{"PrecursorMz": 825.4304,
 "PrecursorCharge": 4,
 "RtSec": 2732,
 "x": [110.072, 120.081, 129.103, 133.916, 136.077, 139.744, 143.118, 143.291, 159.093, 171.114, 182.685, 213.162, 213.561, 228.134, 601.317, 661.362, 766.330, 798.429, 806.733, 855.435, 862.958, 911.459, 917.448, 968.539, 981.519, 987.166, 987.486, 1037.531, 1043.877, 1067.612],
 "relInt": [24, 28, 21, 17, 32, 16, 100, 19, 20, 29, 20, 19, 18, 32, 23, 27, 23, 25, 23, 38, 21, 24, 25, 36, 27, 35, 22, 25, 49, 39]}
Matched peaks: 661.36: y5 | 798.43: y6 +H | 855.44: y7 +G | 968.54: y8 +L | 1067.61: y9 +V | 862.96: y16^2 | 171.11: b2 +AV | 228.13: b3 +G | 917.45: b17^2 | 143.12: a2 | 213.16: int(VL) | 110.07: immonium H | 120.08: immonium F | 159.09: immonium W
Proposed sequence: AVGLNDWTIKEEFAGSDLEGVVLGHPFIER (confidence 90%)
PTMs: none | Formula: C150H228N38O46 | Share of listed intensity explained: 54% | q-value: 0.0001 | Protein match: Isoleucine--tRNA ligase (ileS, A0A1M6CHS0) | Protein positions: 275-304 | Observed mass: 3297.692 Da | Residues whose order the peaks leave open: A1-V2, L4-A14, G15-D17, L18-V21, P26-R30

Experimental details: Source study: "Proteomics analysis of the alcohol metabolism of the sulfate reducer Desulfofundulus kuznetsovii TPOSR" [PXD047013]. Sample organism: Desulfofundulus sp. TPOSR. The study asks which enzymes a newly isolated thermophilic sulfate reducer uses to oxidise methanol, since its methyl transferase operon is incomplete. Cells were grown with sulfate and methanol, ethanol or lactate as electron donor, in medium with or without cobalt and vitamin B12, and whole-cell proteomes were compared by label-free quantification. Sample conditions: strain: TPOSR (DSM 110707); genome: GCF_011393055.1; material: cells; treatment: lactate (20 mM) as electron donor; time: mid-exponential phase. For digestion, trypsin was used. Instrument: Orbitrap Exploris 480 (fragmentation by HCD).